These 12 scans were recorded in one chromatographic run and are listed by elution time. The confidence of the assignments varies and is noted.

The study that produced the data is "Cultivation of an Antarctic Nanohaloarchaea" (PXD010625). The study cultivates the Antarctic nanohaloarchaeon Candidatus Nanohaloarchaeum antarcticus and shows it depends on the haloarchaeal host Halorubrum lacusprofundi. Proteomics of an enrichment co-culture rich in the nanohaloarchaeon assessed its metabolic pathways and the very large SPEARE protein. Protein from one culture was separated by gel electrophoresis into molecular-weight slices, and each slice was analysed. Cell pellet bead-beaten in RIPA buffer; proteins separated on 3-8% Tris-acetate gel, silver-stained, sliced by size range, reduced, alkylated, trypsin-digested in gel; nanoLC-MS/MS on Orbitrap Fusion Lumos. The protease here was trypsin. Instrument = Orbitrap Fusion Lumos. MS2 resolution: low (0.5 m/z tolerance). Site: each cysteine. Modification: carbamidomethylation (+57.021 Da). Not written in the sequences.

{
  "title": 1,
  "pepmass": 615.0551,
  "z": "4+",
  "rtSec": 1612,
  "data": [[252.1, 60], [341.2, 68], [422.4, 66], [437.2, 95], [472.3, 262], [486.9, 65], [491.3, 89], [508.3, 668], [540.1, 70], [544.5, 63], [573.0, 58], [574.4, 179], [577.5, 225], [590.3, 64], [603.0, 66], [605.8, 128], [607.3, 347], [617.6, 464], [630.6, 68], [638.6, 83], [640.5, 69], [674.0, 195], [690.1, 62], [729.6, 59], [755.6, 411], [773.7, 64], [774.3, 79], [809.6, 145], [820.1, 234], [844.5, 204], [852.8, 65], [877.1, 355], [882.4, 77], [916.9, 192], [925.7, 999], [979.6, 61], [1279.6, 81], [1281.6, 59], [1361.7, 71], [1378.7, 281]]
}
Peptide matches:
#1 NHANAVPNEYAQYRQEVPVEK picked at isotope +1: 0.99
Intensity explained: 68%
Marked peaks: 252.1 = b2; 437.2 = b4; 472.3 = y4; 491.3 = b5-NH3; 508.3 = b5; 574.4 = y9^2+; 590.3 = b6-NH3; 607.3 = b6; 617.6 = y15^3+; 638.6 = y10^2+; 674.0 = y11^2+; 755.6 = y12^2+; 820.1 = y13^2+; 877.1 = y14^2+; 916.9 = y15-NH3^2+ or y15-H2O^2+; 925.7 = y15^2+

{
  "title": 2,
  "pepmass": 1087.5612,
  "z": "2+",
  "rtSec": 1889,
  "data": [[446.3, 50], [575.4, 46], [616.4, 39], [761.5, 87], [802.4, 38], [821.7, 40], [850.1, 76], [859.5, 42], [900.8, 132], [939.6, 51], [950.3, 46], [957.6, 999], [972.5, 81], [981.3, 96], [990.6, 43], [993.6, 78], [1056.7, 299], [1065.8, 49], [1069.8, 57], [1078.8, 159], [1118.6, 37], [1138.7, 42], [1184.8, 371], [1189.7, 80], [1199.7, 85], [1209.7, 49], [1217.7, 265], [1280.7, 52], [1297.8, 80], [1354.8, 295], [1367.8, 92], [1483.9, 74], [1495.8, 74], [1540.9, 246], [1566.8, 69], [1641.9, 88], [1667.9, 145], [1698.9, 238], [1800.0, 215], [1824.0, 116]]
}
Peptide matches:
#1 VIHGVTAQSAASSLTGLQNYR picked at isotope +1: 0.85
Intensity explained: 13%
Marked peaks: 981.3 = y19^2+; 1138.7 = y10; 1280.7 = y12; 1367.8 = y13; 1495.8 = y14; 1566.8 = y15; 1667.9 = y16; 1824.0 = y18

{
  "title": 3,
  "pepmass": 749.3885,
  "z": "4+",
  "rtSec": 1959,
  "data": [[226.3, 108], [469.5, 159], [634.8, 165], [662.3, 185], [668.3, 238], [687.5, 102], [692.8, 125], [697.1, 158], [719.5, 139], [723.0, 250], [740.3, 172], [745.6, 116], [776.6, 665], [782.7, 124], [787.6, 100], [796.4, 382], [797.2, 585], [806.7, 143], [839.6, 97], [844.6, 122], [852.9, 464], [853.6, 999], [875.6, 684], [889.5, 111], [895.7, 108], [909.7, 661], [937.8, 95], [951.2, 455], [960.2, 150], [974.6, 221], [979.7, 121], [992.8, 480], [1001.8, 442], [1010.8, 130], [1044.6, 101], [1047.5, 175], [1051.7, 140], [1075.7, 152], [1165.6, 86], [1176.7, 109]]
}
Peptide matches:
#1 EQFRPHDHPNDAFLLTTVVGSYPKPK picked at isotope +1: 0.99
Intensity explained: 56%
Marked peaks: 469.5 = y4; 687.5 = b11^2+; 719.5 = y6; 723.0 = b12^2+; 740.3 = b19^3+; 776.6 = y7; 787.6 = b13-H2O^2+; 796.4 = b13^2+; 852.9 = b14^2+; 875.6 = y8; 909.7 = b15^2+; 951.2 = b16-H2O^2+; 960.2 = b16^2+; 974.6 = y9; 1001.8 = b17-H2O^2+; 1010.8 = b17^2+; 1047.5 = b8; 1075.7 = y10; 1176.7 = y11

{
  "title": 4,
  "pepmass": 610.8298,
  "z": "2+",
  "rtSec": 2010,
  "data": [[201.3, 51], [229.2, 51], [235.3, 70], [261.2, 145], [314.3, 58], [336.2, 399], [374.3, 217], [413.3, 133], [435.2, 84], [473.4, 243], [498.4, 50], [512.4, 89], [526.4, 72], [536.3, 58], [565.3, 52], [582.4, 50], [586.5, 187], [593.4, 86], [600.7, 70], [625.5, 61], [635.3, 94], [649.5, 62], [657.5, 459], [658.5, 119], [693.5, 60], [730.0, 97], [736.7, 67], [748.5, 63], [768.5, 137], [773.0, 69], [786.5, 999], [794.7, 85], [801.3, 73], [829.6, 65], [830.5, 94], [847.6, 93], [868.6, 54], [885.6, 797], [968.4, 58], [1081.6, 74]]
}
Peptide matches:
#1 N(deam)GYVEAIVLNK: 0.95
Mass error: +0.2 ppm
Intensity explained: 73%
Marked peaks: 261.2 = y2; 336.2 = b3; 374.3 = y3; 435.2 = b4; 473.4 = y4; 536.3 = a5; 586.5 = y5; 635.3 = b6; 657.5 = y6; 658.5 = y6 iso1; 748.5 = b7; 768.5 = y7-H2O; 786.5 = y7; 830.5 = b8-NH3; 847.6 = b8; 868.6 = y8-NH3; 885.6 = y8

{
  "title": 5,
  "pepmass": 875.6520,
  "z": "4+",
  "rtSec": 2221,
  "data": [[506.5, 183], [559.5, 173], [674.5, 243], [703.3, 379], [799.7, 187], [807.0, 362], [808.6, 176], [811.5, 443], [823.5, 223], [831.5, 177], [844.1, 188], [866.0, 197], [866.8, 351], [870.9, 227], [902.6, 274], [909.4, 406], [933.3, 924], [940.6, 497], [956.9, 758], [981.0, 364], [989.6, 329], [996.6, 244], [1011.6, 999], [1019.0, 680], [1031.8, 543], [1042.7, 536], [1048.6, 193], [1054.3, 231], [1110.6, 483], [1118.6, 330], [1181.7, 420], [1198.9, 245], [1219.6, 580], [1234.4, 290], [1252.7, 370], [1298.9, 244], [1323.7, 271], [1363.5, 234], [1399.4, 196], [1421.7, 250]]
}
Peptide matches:
#1 TN(deam)GTADAAAEEASSDARADGEALAAAVAEHDEALAR picked at isotope +1: 0.90
Intensity explained: 65%
Marked peaks: 506.5 = y9^2+; 559.5 = y5; 674.5 = y6; 703.3 = b8; 799.7 = y24^3+; 811.5 = y7; 823.5 = y25^3+; 870.9 = precursor-H2O^4+; 909.4 = y27^3+; 940.6 = y8 or y19^2+; 956.9 = y29^3+; 981.0 = b31^3+; 996.6 = b21^2+; 1011.6 = y9; 1019.0 = y20^2+ or y31^3+; 1031.8 = b22^2+; 1054.3 = y21^2+; 1110.6 = y10; 1181.7 = y11; 1198.9 = y24^2+; 1234.4 = y25^2+; 1252.7 = y12; 1298.9 = y26^2+; 1323.7 = y13; 1363.5 = y27^2+

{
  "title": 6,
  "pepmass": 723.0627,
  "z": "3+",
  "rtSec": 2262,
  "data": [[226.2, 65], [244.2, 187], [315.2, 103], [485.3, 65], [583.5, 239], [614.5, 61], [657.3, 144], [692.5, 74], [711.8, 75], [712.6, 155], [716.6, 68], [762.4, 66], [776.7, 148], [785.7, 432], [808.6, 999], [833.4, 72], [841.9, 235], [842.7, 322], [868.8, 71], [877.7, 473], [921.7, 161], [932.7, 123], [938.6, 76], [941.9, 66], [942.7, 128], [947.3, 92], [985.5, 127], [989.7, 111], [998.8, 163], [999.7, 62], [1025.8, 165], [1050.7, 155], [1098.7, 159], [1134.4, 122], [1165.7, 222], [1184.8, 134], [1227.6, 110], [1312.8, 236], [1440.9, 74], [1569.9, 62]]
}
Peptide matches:
#1 GINEALEQFDEIPK(me)PVVVR: 0.65
#2 GINEALEQFDEIPKPVVVR(me): 0.10
Same sequence; the site is what is uncertain.
Marked peaks (first sequence): 485.3 = b5; 583.5 = y10^2+; 657.3 = y11^2+; 776.7 = y13-H2O^2+; 785.7 = y13^2+; 808.6 = y7; 841.9 = y14^2+; 877.7 = y15^2+; 921.7 = y8; 938.6 = b17-H2O^2+; 941.9 = y16^2+; 947.3 = b17^2+; 985.5 = b9-NH3; 1050.7 = y9; 1165.7 = y10; 1312.8 = y11; 1440.9 = y12; 1569.9 = y13

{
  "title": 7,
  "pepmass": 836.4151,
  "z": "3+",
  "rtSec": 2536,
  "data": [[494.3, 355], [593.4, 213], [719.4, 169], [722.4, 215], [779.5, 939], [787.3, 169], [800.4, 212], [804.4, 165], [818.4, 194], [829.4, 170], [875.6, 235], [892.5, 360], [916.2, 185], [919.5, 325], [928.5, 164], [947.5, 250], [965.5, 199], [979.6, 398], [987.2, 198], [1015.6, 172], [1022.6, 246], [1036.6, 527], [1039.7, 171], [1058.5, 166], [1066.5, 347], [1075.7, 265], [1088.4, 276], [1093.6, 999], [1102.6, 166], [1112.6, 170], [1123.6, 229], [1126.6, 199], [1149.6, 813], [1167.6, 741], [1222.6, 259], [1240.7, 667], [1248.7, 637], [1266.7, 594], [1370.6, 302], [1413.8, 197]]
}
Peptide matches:
#1 TTFVFAHDFTVFGGSLGEVFAEK picked at isotope +1: 0.99
Intensity explained: 64%
Marked peaks: 494.3 = y4; 593.4 = y5; 722.4 = y6; 779.5 = y7; 804.4 = b7; 892.5 = y8; 919.5 = b8; 979.6 = y9; 1036.6 = y10; 1066.5 = b9; 1093.6 = y11; 1149.6 = b10-H2O; 1167.6 = b10; 1240.7 = y12; 1248.7 = b11-H2O; 1266.7 = b11; 1413.8 = b12

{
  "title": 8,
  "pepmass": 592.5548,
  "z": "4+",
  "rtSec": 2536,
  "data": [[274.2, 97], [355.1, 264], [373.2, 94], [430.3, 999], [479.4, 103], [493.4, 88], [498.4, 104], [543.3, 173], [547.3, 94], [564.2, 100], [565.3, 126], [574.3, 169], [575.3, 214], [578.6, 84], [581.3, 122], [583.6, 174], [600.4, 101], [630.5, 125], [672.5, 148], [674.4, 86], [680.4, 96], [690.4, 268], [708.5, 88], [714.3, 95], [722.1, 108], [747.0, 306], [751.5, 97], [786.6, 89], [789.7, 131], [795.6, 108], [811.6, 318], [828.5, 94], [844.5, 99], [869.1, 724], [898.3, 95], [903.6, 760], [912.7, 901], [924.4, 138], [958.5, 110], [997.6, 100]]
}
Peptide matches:
#1 GGTEHVVDEVERAIEDSLGVVR picked at isotope +1: 0.99
Intensity explained: 68%
Marked peaks: 274.2 = y2; 373.2 = y3; 430.3 = y4; 543.3 = y5; 581.3 = b6; 630.5 = y6; 672.5 = y12^2+; 680.4 = b7; 690.4 = b13^2+; 722.1 = y13^2+; 747.0 = b14^2+; 786.6 = y14^2+; 811.6 = b15^2+; 869.1 = b16^2+; 903.6 = b17-H2O^2+; 912.7 = b17^2+; 924.4 = b9; 997.6 = b19^2+

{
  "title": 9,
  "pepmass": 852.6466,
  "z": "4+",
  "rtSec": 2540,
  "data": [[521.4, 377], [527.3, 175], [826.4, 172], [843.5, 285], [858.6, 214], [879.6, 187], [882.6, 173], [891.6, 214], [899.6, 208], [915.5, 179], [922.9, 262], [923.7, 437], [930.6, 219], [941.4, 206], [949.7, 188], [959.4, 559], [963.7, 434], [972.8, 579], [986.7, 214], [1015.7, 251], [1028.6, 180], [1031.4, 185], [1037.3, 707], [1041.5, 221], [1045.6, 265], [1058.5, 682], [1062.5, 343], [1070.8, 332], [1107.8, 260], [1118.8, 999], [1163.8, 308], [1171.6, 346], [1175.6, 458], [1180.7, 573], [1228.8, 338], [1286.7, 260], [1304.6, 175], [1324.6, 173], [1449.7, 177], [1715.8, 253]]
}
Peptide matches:
#1 VVDNVDSDDVIYEVGERVVELCDEHPLYE picked at isotope +1: 0.90
Intensity explained: 54%
Marked peaks: 521.4 = y4; 527.3 = b5; 826.4 = b8-H2O; 922.9 = y15^2+ or y23^3+; 941.4 = b9-H2O; 959.4 = b9; 963.7 = y16-H2O^2+; 972.8 = y16^2+; 1037.3 = y17^2+; 1041.5 = b10-NH3; 1058.5 = b10; 1062.5 = y8; 1107.8 = b20-H2O^2+; 1118.8 = y18^2+; 1171.6 = b11; 1175.6 = y9; 1304.6 = y10

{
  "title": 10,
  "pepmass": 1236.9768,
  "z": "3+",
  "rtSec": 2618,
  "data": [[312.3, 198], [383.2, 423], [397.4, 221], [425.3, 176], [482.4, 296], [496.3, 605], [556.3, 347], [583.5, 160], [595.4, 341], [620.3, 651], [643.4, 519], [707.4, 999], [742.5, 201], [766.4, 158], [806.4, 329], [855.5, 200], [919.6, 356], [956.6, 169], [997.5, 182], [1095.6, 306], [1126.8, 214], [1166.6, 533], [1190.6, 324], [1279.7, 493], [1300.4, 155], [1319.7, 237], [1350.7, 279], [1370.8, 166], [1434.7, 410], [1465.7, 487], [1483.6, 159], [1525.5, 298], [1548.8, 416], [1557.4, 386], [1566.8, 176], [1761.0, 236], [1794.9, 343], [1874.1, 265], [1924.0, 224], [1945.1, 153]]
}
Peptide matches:
#1 VIVLAVPPYHVGDTVEAIADTLDEGDVLVSPATGM(ox)K picked at isotope +1: 0.90
Intensity explained: 48%
Marked peaks: 312.3 = b3; 397.4 = a4; 425.3 = b4; 496.3 = b5; 595.4 = b6; 620.3 = y6; 707.4 = y7; 806.4 = y8; 919.6 = y9; 1095.6 = y32^3+; 1190.6 = y12; 1319.7 = y13; 1434.7 = y14; 1557.4 = y30^2+; 1761.0 = b17; 1874.1 = b18; 1945.1 = b19

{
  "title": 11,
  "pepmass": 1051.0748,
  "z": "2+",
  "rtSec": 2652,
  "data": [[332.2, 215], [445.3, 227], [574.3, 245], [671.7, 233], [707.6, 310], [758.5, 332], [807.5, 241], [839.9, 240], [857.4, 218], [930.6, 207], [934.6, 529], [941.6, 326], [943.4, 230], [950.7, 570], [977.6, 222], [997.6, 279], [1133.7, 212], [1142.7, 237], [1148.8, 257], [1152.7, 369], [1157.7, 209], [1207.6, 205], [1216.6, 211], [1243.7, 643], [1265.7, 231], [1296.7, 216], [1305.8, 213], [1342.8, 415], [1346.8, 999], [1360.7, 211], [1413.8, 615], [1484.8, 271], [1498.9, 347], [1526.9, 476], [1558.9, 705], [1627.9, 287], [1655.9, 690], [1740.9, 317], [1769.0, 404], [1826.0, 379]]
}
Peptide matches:
#1 AEPSVIRDVFEVAIELGQK picked at isotope +1: 0.99
Intensity explained: 47%
Marked peaks: 332.2 = y3; 445.3 = y4; 574.3 = y5; 707.6 = b13^2+; 758.5 = y7; 857.4 = y8; 950.7 = y17^2+; 977.6 = b18^2+; 1133.7 = y10; 1243.7 = b11; 1342.8 = b12; 1413.8 = b13; 1526.9 = b14; 1627.9 = a15; 1655.9 = b15; 1769.0 = b16; 1826.0 = b17

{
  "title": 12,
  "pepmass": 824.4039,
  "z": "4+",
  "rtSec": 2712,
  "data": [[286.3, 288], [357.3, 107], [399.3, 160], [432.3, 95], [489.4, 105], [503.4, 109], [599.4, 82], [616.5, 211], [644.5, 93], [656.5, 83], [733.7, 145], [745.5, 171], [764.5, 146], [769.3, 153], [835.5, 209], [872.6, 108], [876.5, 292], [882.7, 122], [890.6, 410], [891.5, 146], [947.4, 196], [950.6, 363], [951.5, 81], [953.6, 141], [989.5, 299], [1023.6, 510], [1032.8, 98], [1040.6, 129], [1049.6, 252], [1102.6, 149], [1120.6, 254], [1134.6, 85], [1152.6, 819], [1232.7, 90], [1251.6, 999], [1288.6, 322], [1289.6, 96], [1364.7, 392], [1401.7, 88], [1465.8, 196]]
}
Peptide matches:
#1 DTESEAKEVLEGIIENATDEAVDAFKDQVK picked at isotope +1: 0.95
Intensity explained: 59%
Marked peaks: 357.3 = y3-NH3; 489.4 = y4; 599.4 = y5-H2O; 616.5 = b11^2+; 733.7 = y13^2+; 764.5 = y6; 769.3 = y21^3+ or y14^2+; 835.5 = y7; 890.6 = y16^2+; 947.4 = y17^2+; 950.6 = y8; 951.5 = y8 iso1; 989.5 = b9; 1049.6 = y9; 1102.6 = b10; 1120.6 = y10; 1152.6 = y21^2+; 1232.7 = y11-NH3; 1288.6 = b12; 1289.6 = b12 iso1; 1364.7 = y12; 1401.7 = b13; 1465.8 = y13